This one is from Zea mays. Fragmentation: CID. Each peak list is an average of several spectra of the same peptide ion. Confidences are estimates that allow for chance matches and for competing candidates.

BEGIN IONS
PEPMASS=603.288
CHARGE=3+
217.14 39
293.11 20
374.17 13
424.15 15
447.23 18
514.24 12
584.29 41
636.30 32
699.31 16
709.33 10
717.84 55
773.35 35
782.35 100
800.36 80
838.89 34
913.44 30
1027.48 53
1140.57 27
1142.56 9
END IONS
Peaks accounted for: 447.23: y3 +HYK, 584.29: y4 +H, 699.31: y5 +D, 800.36: y6 +T, 913.44: y7 +I, 1027.48: y8 +N, 514.24: y8^2, 1140.57: y9 +I, 636.30: y10^2 +M, 717.84: y11^2 +Y, 782.35: y12^2 +E, 838.89: y13^2 +I, 374.17: b3 +MIE, 709.33: y11-NH3^2, 773.35: y12-H2O^2, 217.14: a2, 293.11: EY internal, 424.15: EYM internal
Top candidate: MIEYMINITDHHYK [0.99]
PTMs: none; Molecular formula: C81H122N20O23S2; Share of listed intensity explained: 99%; Stretches of unproven order: H12-K14